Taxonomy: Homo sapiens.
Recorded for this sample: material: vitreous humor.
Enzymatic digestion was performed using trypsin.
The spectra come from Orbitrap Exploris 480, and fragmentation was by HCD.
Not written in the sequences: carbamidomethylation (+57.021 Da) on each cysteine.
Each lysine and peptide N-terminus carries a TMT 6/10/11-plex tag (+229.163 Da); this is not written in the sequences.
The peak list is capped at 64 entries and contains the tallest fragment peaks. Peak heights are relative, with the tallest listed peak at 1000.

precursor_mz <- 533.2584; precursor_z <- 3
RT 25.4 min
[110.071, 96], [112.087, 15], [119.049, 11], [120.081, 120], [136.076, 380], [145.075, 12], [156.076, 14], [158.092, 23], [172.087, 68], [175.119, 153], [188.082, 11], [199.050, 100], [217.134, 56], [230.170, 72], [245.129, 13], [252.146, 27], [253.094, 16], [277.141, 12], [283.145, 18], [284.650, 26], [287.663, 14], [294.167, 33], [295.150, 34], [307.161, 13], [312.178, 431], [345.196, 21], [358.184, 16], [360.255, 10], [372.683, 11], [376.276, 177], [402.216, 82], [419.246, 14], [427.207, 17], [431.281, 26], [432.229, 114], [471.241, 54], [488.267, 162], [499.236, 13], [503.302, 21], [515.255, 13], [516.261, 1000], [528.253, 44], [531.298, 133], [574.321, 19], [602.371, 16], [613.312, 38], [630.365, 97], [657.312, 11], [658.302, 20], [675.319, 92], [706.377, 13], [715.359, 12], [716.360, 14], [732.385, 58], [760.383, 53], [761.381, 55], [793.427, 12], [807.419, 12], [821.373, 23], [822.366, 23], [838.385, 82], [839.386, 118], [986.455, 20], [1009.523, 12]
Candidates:
1) DGNPFYFTDHR 99%
Calculated mass: 1596.7524 Da
Precursor error: +0.6 ppm
Intensity explained: 69%
Bonds covered: 10 of 10
From protein: Neural cell adhesion molecule L1-like protein (CHL1, O00533)
Observed mass: 1596.753 Da
Annotation:
ion	m/z
y1	175.12
y2	312.18
y3	427.21
y4	528.25
y5	675.32
y6	838.39
b1	345.20
b2	402.22
b3	516.26
b4	613.31
b5	760.38
y1-17	158.09
y2-18	294.17
y2-17	295.15
y5-18	657.31
b3-17	499.24
a3	488.27
a5	732.39
int(PF-28)	217.13
int(PF)	245.13
int(DH)	253.09
Imm-H	110.07
Imm-R-17	112.09
Imm-F	120.08
Imm-Y	136.08
intact tag	230.17